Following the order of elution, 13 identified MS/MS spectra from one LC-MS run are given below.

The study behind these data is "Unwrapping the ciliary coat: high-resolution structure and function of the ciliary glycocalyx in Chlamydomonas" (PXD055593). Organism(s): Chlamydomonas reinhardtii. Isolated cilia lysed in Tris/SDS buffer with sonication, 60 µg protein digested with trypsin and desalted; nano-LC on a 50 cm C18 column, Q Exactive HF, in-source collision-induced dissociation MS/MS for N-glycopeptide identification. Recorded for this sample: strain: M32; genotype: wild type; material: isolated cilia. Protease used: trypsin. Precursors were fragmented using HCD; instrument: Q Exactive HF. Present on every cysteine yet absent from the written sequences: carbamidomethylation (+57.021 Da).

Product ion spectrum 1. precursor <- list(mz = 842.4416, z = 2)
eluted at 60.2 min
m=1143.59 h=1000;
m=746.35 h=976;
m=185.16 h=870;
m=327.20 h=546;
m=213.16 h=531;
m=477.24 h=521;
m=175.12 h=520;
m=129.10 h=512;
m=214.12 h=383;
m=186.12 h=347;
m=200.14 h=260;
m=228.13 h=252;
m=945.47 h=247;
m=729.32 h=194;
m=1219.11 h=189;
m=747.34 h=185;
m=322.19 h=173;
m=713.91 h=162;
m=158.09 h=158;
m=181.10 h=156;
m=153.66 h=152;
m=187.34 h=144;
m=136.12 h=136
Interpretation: VINVDPTAKPGDNSTR, fairly high, 90%
PTMs: none
Protein's organism: Chlamydomonas reinhardtii
Precursor neutral mass: 1682.869 Da
Interpreted peaks:
175.12: y1
477.24: y4
746.35: y7
945.47: y9
1143.59: y11
213.16: b2
327.20: b3
158.09: y1-NH3
729.32: y7-NH3
185.16: a2
186.12: int(NV-CO)
200.14: int(AK)
214.12: int(NV)
228.13: int(IN)

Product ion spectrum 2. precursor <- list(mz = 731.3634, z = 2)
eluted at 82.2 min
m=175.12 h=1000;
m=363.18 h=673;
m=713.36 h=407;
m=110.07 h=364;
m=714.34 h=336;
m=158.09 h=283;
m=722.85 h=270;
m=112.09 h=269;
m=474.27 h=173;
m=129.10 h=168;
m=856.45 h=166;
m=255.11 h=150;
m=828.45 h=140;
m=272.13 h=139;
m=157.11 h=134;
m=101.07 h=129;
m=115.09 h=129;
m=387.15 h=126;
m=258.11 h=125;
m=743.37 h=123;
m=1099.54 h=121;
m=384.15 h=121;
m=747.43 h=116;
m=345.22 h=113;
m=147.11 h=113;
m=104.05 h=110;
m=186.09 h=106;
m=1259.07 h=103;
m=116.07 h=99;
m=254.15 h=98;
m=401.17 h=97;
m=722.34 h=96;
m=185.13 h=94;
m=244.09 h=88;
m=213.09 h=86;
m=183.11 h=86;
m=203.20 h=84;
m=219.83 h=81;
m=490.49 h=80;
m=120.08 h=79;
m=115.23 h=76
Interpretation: RDEALSAIQDGMR, high, 99%
PTMs: none
Precursor neutral mass: 1460.712 Da
Interpreted peaks:
175.12: y1
363.18: y3
272.13: b2
401.17: b3
743.37: b7
856.45: b8
1099.54: b10
157.11: y1-H2O
158.09: y1-NH3
255.11: b2-NH3
384.15: b3-NH3
722.85: prec-NH3(2+)
185.13: int(AL)
244.09: int(QD)
101.07: imm Q
104.05: imm M
112.09: imm R-NH3

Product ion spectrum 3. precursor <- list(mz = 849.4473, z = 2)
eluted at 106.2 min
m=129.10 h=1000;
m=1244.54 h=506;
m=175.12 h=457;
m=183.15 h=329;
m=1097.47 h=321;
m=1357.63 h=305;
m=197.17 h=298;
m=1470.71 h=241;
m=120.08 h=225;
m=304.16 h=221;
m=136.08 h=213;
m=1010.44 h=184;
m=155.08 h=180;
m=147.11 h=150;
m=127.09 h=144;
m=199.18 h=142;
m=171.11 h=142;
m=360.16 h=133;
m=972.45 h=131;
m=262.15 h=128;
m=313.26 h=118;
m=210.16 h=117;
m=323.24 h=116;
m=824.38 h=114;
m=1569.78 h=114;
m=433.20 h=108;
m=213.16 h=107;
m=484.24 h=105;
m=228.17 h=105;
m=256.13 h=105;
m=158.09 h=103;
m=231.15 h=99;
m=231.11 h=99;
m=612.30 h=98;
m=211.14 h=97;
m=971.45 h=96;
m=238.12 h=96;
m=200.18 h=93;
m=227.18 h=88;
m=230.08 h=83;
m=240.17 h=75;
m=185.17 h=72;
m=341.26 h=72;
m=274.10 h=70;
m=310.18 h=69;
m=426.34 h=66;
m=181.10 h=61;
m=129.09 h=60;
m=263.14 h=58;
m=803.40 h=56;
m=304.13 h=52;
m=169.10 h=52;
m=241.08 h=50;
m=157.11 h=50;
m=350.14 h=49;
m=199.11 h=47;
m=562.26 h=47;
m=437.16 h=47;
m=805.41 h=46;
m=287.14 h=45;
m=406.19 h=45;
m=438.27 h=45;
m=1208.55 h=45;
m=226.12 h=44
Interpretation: KVLLFSGEYVEEER, high, 99%
PTMs: none
Precursor neutral mass: 1696.880 Da
Interpreted peaks:
175.12: y1
304.16: y2
433.20: y3
824.38: y6
1010.44: y8
1097.47: y9
1244.54: y10
1357.63: y11
1470.71: y12
1569.78: y13
228.17: b2
341.26: b3
157.11: y1-H2O
158.09: y1-NH3
287.14: y2-NH3
210.16: b2-H2O
211.14: b2-NH3
323.24: b3-H2O
200.18: a2
313.26: a3
185.17: int(VL-CO)
199.18: int(LL-CO)
213.16: int(VL)
227.18: int(LL)
263.14: int(YV)
274.10: int(SGE)
350.14: int(GEY)
437.16: int(SGEY)
120.08: imm F
136.08: imm Y

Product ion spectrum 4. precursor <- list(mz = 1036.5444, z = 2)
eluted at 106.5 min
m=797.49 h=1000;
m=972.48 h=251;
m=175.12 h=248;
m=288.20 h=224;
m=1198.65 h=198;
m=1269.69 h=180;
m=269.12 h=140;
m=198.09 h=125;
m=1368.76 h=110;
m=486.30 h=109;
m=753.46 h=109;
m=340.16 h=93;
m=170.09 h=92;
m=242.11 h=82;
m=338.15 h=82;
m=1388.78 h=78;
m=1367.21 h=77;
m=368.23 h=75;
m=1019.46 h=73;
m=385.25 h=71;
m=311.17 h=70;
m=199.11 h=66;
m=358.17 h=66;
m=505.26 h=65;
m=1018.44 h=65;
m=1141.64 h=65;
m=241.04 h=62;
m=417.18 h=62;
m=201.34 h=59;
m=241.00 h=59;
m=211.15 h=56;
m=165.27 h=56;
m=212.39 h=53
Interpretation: GGTAASTSAVAGGATDPLTTPLR, fairly high, 90%
PTMs: none
Protein's organism: Chlamydomonas reinhardtii
Precursor neutral mass: 2071.074 Da
Interpreted peaks:
175.12: y1
288.20: y2
385.25: y3
486.30: y4
797.49: y7
1141.64: y11
1198.65: y12
1269.69: y13
1368.76: y14
358.17: b5
368.23: y3-NH3
198.09: b3-H2O
269.12: b4-H2O
340.16: b5-H2O
199.11: int(TP)
211.15: int(PL)

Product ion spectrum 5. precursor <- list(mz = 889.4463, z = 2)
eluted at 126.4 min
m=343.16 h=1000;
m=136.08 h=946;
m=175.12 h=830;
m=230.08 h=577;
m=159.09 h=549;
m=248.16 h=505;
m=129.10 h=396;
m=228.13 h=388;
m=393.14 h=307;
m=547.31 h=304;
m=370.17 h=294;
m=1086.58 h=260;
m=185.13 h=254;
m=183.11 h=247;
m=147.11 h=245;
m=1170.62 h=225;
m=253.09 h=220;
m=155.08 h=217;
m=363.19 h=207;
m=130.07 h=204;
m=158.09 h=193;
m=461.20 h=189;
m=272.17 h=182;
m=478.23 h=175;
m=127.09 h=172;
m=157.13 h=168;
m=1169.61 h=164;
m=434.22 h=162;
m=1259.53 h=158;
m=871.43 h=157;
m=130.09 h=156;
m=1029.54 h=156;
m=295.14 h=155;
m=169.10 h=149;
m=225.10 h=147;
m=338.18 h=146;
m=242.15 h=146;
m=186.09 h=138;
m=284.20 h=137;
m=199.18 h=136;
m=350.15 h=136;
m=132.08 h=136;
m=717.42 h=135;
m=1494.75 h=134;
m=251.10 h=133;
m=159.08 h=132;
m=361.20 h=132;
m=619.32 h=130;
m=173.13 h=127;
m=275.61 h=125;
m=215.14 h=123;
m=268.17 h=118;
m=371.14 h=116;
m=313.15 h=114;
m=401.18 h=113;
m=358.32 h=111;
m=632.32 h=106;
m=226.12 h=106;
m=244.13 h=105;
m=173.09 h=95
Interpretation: INDYWGPSQGLLADTK, high, 99%
PTMs: none
Protein's organism: Chlamydomonas reinhardtii
Precursor neutral mass: 1776.878 Da
Interpreted peaks:
147.11: y1
248.16: y2
363.19: y3
434.22: y4
547.31: y5
717.42: y7
1029.54: y10
1086.58: y11
228.13: b2
343.16: b3
129.10: y1-H2O
130.09: y1-NH3
284.20: int(GLL)
295.14: int(PSQ-H2O)
313.15: int(PSQ)
370.17: int(GPSQ)
393.14: int(NDY)
136.08: imm Y
159.09: imm W

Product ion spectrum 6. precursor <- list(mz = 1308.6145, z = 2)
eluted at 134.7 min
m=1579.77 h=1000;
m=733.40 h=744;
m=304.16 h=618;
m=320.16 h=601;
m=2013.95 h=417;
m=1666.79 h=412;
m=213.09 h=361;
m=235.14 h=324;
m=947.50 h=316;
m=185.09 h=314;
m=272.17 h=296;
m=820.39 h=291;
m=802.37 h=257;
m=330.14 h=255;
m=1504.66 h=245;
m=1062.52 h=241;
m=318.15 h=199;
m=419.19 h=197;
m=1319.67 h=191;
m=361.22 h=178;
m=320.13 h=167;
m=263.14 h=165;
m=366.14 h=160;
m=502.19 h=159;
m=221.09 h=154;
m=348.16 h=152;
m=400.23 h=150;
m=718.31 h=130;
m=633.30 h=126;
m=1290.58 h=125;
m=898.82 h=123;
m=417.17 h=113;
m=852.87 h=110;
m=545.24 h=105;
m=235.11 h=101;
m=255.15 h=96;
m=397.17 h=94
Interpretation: VYGAPDPSYSPYGSLDVDYAVQPR, fairly high, 90%
PTMs: none
Precursor neutral mass: 2615.214 Da
Interpreted peaks:
272.17: y2
400.23: y3
733.40: y6
947.50: y8
1062.52: y9
1319.67: y12
1579.77: y14
1666.79: y15
2013.95: y18
263.14: b2
320.16: b3
255.15: y2-NH3
235.14: a2
185.09: int(PS)
213.09: int(PD)
221.09: int(YG)
235.11: int(YA)
318.15: int(PYG)
330.14: int(PSY-H2O)
348.16: int(PSY)
397.17: int(PDPS)

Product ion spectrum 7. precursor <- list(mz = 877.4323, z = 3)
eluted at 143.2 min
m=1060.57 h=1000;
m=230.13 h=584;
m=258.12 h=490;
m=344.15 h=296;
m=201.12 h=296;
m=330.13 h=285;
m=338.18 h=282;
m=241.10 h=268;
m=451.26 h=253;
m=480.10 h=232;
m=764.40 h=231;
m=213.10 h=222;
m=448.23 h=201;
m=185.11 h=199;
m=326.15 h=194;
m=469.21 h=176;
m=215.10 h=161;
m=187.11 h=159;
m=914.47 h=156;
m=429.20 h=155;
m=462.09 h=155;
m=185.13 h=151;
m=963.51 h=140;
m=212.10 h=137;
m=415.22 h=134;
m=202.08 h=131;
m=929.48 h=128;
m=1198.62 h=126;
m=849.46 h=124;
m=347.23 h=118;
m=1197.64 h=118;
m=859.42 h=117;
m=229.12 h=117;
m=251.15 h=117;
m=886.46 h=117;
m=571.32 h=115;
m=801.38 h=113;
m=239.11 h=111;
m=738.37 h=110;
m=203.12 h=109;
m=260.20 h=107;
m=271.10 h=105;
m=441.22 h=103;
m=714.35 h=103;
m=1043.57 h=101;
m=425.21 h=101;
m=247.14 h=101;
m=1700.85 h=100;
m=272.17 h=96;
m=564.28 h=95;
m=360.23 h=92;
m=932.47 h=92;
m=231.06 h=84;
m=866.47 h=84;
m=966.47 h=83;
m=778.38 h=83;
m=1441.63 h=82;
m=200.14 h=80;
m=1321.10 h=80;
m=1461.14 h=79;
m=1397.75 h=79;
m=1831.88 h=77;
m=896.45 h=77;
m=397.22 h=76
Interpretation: WALDDVVMSSEVTHPPKDFESLK, high, 99%
PTMs: none
Protein's organism: Chlamydomonas reinhardtii
Precursor neutral mass: 2629.275 Da
Interpreted peaks:
260.20: y2
347.23: y3
738.37: y6
866.47: y7
963.51: y8
1060.57: y9
1397.75: y12
1700.85: y15
1831.88: y16
258.12: b2
230.13: a2
330.13: int(DDV)
338.18: int(VTH)
344.15: int(LDD)
429.20: int(DDVV)
714.35: int(PPKDFE)

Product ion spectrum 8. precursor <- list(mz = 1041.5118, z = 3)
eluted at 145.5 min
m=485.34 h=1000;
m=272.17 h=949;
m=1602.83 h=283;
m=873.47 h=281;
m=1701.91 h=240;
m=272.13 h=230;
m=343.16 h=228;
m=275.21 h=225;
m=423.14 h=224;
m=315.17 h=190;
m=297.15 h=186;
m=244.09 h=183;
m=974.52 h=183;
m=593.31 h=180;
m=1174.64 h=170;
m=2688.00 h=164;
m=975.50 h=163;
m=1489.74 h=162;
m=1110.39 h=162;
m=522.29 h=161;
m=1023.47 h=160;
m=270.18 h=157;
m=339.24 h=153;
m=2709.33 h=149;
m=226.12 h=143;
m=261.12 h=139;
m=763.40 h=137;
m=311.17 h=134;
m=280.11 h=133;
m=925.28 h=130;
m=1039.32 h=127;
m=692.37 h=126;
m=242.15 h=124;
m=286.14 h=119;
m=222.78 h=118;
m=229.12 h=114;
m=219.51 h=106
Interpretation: VVADGVCFDCQGLVIDEASLTGESDPIKK, fairly high, 90%
PTMs: only the fixed ones
Protein's organism: Chlamydomonas reinhardtii
Precursor neutral mass: 3121.514 Da
Interpreted peaks:
275.21: y2
485.34: y4
873.47: y8
974.52: y9
1174.64: y11
1489.74: y14
1602.83: y15
1701.91: y16
270.18: b3
244.09: int(ADG)
272.13: int(DGV)
286.14: int(VAD)
339.24: int(PIK)
343.16: int(VADG)
423.14: int(CFD)

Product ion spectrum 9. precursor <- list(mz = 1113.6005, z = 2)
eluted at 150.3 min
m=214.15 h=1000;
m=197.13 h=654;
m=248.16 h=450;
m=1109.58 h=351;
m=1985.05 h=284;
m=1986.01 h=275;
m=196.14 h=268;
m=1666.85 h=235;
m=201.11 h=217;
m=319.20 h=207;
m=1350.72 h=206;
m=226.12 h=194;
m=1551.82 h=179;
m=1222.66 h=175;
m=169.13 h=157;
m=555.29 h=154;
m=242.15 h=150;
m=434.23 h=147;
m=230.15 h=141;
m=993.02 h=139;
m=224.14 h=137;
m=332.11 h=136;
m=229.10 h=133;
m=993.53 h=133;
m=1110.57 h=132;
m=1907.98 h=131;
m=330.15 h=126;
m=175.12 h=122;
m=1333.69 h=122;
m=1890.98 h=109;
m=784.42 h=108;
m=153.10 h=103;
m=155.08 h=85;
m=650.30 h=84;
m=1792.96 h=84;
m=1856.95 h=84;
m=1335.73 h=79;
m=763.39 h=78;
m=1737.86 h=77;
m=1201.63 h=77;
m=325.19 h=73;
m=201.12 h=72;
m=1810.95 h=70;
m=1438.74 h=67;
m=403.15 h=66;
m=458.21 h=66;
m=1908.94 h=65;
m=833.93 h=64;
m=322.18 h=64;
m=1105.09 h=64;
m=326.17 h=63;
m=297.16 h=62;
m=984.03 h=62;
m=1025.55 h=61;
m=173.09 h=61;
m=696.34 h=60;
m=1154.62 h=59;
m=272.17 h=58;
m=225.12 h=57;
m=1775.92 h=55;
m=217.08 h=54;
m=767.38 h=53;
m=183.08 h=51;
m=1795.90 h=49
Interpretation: QIPMTQGIRPLDLLTDDATK, fairly high, 90%
PTMs: none
Precursor neutral mass: 2225.186 Da
Interpreted peaks:
248.16: y2
319.20: y3
434.23: y4
650.30: y6
763.39: y7
1201.63: y11
1985.05: y18
993.02: y18(2+)
242.15: b2
1025.55: b9
1350.72: b12
1792.96: b16
1907.98: b17
230.15: y2-H2O
984.03: y18-H2O(2+)
224.14: b2-H2O
225.12: b2-NH3
322.18: b3-NH3
1333.69: b12-NH3
1775.92: b16-NH3
1890.98: b17-NH3
214.15: a2
1105.09: prec-NH3(2+)
155.08: int(AT-H2O)
173.09: int(AT)
201.11: int(PM-CO)
217.08: int(TD)
229.10: int(PM)
326.17: int(PLD)
330.15: int(PMT)
332.11: int(TDD)
403.15: int(TDDA)
458.21: int(PMTQ)

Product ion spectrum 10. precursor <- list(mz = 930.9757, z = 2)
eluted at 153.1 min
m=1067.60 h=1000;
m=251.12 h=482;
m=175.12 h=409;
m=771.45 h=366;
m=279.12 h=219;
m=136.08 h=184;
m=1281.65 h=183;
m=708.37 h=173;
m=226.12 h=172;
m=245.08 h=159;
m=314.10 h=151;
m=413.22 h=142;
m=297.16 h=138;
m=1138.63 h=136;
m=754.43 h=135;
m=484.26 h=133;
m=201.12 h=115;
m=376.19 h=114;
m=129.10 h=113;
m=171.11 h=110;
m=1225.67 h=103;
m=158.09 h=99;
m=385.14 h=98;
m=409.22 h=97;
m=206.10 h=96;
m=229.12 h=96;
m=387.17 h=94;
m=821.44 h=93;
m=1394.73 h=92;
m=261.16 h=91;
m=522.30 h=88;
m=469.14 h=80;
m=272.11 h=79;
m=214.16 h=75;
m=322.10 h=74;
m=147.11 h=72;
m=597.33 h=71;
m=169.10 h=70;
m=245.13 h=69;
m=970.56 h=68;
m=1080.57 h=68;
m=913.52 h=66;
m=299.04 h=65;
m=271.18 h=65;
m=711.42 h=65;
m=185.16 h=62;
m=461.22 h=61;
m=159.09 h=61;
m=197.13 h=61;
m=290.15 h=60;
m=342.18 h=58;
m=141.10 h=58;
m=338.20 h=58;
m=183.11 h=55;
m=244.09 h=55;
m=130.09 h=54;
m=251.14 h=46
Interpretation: MFLDESAPGAAPPFAALR, fairly high, 90%
PTMs: none
Protein's organism: Chlamydomonas reinhardtii
Precursor neutral mass: 1859.937 Da
Interpreted peaks:
175.12: y1
771.45: y7
913.52: y9
970.56: y10
1067.60: y11
1138.63: y12
1225.67: y13
279.12: b2
158.09: y1-NH3
271.18: y2-NH3
754.43: y7-NH3
251.12: a2
141.10: int(AP-CO)
169.10: int(AP)
201.12: int(LD-CO)
226.12: int(APG)
229.12: int(LD)
245.08: int(DE)
261.16: int(FL)
290.15: int(FAA)
297.16: int(APGA)
342.18: int(PPF)
376.19: int(FLD)
413.22: int(APPF)

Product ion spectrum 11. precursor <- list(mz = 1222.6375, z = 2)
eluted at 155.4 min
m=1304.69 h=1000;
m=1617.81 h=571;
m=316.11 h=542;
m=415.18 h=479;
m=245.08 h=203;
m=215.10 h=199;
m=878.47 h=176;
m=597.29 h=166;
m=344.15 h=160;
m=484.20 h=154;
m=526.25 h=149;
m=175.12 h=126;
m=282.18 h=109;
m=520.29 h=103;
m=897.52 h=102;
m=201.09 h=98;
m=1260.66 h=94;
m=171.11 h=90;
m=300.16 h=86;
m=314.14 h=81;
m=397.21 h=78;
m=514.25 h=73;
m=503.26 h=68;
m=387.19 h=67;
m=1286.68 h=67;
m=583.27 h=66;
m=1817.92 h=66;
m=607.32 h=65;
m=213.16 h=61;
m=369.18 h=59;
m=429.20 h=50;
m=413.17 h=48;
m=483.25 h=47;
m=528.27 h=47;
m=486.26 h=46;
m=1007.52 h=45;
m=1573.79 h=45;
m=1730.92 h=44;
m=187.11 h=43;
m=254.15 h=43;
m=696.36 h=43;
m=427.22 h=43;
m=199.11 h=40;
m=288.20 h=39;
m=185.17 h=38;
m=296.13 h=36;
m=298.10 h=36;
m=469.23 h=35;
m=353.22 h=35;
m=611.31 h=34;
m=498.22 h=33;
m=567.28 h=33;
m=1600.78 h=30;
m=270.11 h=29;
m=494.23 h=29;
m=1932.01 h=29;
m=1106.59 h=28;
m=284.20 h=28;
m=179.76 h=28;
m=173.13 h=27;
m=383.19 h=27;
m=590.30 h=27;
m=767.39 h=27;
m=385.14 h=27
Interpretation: VDEAVLSIPTDPTVEGTLSPTFR, high, 99%
PTMs: none
Protein's organism: Chlamydomonas reinhardtii
Precursor neutral mass: 2443.260 Da
Interpreted peaks:
175.12: y1
520.29: y4
607.32: y5
878.47: y8
1007.52: y9
1106.59: y10
1304.69: y12
1617.81: y15
1817.92: y17
215.10: b2
344.15: b3
415.18: b4
514.25: b5
503.26: y4-NH3
590.30: y5-NH3
1286.68: y12-H2O
1600.78: y15-NH3
696.36: b7-H2O
187.11: a2
387.19: a4
486.26: a5
171.11: int(AV)
185.17: int(VL-CO)
199.11: int(PT)
201.09: int(EA)
213.16: int(VL)
245.08: int(DE)
284.20: int(AVL)
296.13: int(PTD-H2O)
298.10: int(DEA-H2O)
300.16: int(EAV)
314.14: int(PTD)
316.11: int(DEA)
427.22: int(IPTD)
611.31: int(PTDPTV)

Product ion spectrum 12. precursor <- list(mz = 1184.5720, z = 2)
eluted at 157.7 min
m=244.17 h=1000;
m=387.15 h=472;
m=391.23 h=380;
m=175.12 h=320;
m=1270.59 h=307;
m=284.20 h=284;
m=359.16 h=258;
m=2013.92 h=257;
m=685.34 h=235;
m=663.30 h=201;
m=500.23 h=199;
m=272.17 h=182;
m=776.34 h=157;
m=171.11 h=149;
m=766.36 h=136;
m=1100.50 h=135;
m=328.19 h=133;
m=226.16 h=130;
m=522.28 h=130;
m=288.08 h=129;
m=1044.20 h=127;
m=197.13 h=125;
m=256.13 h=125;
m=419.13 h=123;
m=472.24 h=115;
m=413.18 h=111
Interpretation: GLLAPGMTEEVAVEFCPTQYR, fairly high, 90%
PTMs: only the fixed ones
Precursor neutral mass: 2367.129 Da
Interpreted peaks:
175.12: y1
1100.50: y8
1270.59: y10
685.34: y11(2+)
2013.92: y17
171.11: b2
284.20: b3

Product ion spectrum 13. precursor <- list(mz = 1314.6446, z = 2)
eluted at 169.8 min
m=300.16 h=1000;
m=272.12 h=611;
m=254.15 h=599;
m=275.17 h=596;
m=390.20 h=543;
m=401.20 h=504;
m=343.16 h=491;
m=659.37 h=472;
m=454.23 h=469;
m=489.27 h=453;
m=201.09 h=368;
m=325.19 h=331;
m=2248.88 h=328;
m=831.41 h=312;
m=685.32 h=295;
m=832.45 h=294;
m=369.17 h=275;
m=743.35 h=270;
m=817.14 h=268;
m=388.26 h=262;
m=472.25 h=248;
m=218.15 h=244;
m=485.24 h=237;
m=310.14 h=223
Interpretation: ATVEAVGDVAEAAGDVAEAAGDAVVDGAK, fairly high, 90%
PTMs: none
Protein's organism: Chlamydomonas reinhardtii
Precursor neutral mass: 2627.275 Da
Interpreted peaks:
218.15: y2
275.17: y3
390.20: y4
489.27: y5
659.37: y7
831.41: y9
401.20: b4
472.25: b5
743.35: b8
685.32: y15-H2O(2+)
254.15: b3-H2O
454.23: b5-H2O
201.09: int(EA)
272.12: int(VGD)
300.16: int(VEA)
343.16: int(AVGD)